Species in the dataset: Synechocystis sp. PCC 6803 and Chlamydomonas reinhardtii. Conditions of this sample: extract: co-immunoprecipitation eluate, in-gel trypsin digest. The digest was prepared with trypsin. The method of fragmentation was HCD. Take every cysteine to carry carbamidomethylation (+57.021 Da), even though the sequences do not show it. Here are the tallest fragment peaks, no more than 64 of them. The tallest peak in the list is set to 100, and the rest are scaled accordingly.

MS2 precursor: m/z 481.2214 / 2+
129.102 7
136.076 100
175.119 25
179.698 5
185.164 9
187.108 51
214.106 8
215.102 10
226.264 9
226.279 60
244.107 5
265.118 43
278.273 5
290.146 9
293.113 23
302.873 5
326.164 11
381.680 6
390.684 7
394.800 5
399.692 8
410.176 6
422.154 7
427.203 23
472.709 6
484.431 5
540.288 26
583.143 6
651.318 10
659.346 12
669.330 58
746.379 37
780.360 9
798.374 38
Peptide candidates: {"YEELHDR": "secure, 99%"}
PTMs: none
Monoisotopic mass: 960.4301 Da
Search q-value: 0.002
From protein: H(+)-transporting two-sector ATPase (CHLRE_10g461050v5, A8I164)
Residues: 601-607
Taxon: Chlamydomonas reinhardtii
Observed mass: 960.428 Da
Residues the ladder does not order: none
Ions assigned:
| m/z | ion |
|---|---|
| 136.076 | imm. Y |
| 175.119 | y1 |
| 265.118 | a2 |
| 290.146 | y2 |
| 293.113 | b2 |
| 326.164 | y5-H2O²⁺ |
| 390.684 | y6-H2O²⁺ |
| 399.692 | y6²⁺ |
| 410.176 | y3-NH3 |
| 422.154 | b3 |
| 427.203 | y3 |
| 472.709 | precursor-NH3²⁺ |
| 540.288 | y4 |
| 651.318 | y5-H2O |
| 669.330 | y5 |
| 780.360 | y6-H2O |
| 798.374 | y6 |